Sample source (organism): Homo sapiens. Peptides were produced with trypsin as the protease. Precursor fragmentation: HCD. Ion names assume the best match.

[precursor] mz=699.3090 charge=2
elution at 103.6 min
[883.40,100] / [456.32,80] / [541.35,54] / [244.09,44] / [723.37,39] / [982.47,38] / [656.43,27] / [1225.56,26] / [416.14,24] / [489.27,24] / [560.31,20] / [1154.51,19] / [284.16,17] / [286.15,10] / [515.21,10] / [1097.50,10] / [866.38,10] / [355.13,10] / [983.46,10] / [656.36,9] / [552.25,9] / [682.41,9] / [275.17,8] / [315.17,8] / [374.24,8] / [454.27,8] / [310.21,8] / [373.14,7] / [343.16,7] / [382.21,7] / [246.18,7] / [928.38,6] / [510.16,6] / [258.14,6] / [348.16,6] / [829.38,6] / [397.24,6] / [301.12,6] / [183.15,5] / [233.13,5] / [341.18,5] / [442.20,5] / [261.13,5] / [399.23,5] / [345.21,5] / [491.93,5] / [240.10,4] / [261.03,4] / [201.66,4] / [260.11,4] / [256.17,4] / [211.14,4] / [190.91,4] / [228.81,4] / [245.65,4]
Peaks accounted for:
275.17: y2 +QK
374.24: y3 +V
489.27: y4 +D
560.31: y5 +A
723.37: y6 +Y
883.40: y7 +C[Carbamidomethyl]
442.20: y7^2+
982.47: y8 +V
1097.50: y9 +D
1154.51: y10 +G
1225.56: y11 +A
244.09: b2 +[Carbamyl]-EA
301.12: b3 +G
416.14: b4 +D
515.21: b5 +V
258.14: y2-17
866.38: y7-17
260.11: VC[Carbamidomethyl] internal
343.16: DVQ internal
510.16: C[Carbamidomethyl]YAD internal
Top hit: [Carbamyl]-EAGDVC[Carbamidomethyl]YADVQK 0.99
Modified residues: carbamylation on the N-terminus and carbamidomethylation on C6 | Error: +7.5 ppm | Species: Homo sapiens | Order not fixed by the main ion series: Q11-K12